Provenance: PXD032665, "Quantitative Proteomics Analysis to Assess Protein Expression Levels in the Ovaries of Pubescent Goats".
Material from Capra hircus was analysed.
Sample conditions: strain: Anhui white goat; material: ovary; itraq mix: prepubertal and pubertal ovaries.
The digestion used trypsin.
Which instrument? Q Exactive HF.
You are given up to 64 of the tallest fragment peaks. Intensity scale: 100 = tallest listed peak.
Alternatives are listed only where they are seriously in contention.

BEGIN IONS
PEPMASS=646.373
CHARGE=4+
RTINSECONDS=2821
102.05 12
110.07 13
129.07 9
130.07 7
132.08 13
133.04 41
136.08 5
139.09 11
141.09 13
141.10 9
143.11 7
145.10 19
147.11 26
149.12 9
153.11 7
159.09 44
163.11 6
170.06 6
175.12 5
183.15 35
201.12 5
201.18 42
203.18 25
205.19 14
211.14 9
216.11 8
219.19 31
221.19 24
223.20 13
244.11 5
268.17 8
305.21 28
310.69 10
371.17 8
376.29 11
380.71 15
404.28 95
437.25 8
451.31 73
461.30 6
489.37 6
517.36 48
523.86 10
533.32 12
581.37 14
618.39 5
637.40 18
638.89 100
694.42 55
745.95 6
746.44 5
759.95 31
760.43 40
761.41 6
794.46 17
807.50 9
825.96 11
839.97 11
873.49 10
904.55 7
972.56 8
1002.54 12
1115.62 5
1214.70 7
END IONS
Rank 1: (itraq8)-VLPK(itraq8)DDIEC(cam)PLGWK(itraq8) (very high, 99%)
Modified residues: an iTRAQ 8-plex tag on the N-terminus, an iTRAQ 8-plex tag on K4, carbamidomethylation on C9 and an iTRAQ 8-plex tag on K14 | Elemental formula: C97[13C]21H192N27[15N]3O31S | Calculated monoisotopic mass: 2581.4706 Da | Matched intensity: 60% | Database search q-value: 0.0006 | Precursor neutral mass: 2581.463 Da
Annotation: 451.31 (y1) | 637.40 (y2) | 694.42 (y3) | 807.50 (y4) | 904.55 (y5) | 404.28 (b1) | 517.36 (b2) | 523.86 (b4++) | 581.37 (b5++) | 638.89 (b6++) | 759.95 (b8++) | 839.97 (b9++) | 310.69 (y2-NH3++) | 376.29 (a1) | 489.37 (a2) | 183.15 (internal-LP-CO) | 211.14 (internal-LP) | 216.11 (internal-GW-CO) | 244.11 (internal-GW) | 268.17 (internal-PLG) | 371.17 (internal-C(cam)PL) | 873.49 (internal-PK(itraq8)DDI) | 1002.54 (internal-PK(itraq8)DDIE) | 102.05 (imm E) | 133.04 (imm C(cam)) | 159.09 (imm W) | 305.21 (intact tag)